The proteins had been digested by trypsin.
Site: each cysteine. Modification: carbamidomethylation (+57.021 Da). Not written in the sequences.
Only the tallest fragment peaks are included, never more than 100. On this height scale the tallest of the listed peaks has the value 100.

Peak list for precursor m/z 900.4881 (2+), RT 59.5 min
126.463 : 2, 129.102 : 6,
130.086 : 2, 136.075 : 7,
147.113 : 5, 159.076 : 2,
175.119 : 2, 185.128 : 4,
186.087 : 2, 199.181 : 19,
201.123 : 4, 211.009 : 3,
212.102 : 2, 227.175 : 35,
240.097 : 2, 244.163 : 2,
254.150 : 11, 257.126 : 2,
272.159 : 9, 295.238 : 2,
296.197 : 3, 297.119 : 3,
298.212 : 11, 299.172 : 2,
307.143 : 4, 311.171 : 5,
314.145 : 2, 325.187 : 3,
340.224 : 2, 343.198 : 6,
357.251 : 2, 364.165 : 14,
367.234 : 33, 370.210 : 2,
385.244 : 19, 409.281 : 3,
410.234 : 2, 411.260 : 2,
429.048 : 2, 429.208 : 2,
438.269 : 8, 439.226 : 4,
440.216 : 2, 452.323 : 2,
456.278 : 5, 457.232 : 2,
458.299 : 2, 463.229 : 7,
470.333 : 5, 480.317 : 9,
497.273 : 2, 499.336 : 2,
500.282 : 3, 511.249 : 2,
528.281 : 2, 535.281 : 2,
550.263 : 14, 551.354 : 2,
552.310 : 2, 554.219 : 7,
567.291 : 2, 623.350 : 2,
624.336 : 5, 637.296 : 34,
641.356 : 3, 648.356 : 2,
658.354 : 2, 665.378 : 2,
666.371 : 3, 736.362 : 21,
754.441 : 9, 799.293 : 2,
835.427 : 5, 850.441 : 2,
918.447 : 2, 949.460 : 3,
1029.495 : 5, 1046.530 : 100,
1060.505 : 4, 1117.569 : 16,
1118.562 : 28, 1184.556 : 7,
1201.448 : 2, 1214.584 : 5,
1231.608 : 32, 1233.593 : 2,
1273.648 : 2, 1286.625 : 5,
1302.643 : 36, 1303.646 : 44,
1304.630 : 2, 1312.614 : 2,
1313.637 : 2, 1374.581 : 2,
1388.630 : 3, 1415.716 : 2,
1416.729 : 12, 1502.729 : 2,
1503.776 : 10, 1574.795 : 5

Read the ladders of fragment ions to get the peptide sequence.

The neutral mass is 1798.962 Da for the 2+ precursor at m/z 900.4881.

y ladder (C-terminus first), start = water + proton (19.018):
y1 147.113: +128.095 = K
y2 307.143: +160.030 = C(+57.02)
y3 364.165: +57.022 = G
y4 463.229: +99.064 = V
y5 550.263: +87.034 = S
y6 637.296: +87.033 = S
y7 736.362: +99.066 = V
y8 835.427: +99.065 = V
y10 1046.530: +211.103 = perhaps N + P (order unknown)
y11 1117.569: +71.039 = A
y12 1231.608: +114.039 = N
y13 1302.643: +71.035 = A
y14 1415.716: +113.073 = L/I
MH+ minus the last y ion: 384.25 = a gap of unknown composition

In the b series, reading runs from the N-terminus and begins at a proton (1.007):
b2 227.175: +226.168 = perhaps L/I + L/I
b3 298.212: +71.037 = A
b4 385.244: +87.032 = S
b? 754.441: +369.197 = a gap of unknown composition

These singly charged ions give only part of the sequence: <226.168>ASLANA<211.103>VVSSVGCK. L = Leu or Ile.

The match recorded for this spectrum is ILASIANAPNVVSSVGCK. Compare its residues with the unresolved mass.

226.168 Da is IL, whose residues add up to 226.168.
211.103 Da is PN, whose residues add up to 211.096.
The peptide's calculated mass is 1798.961 Da.

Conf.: high, 99%
Peak annotations:
129.10	y1-H2O
130.09	y1-NH3
147.11	y1
159.08	int. AS
185.13	int. LA
186.09	int. AN
199.18	a2
201.12	int. SI
212.10	int. PN
227.18	b2
254.15	int. LAS-H2O
257.13	int. ANA
272.16	int. LAS
298.21	b3
299.17	int. IAN
307.14	y2
311.17	int. PNV
343.20	int. ASIA
357.25	a4
364.17	y3
367.23	b4-H2O
370.21	int. IANA
385.24	b4
463.23	y4
480.32	b5-H2O
497.27	int. PNVVS
550.26	y5
551.35	b6-H2O
637.30	y6
666.37	b7-NH3
736.36	y7
754.44	b8
835.43	y8
1029.50	y10-NH3
1046.53	y10
1117.57	y11
1214.58	y12-NH3
1231.61	y12
1302.64	y13
1303.65	y13 13C
1415.72	y14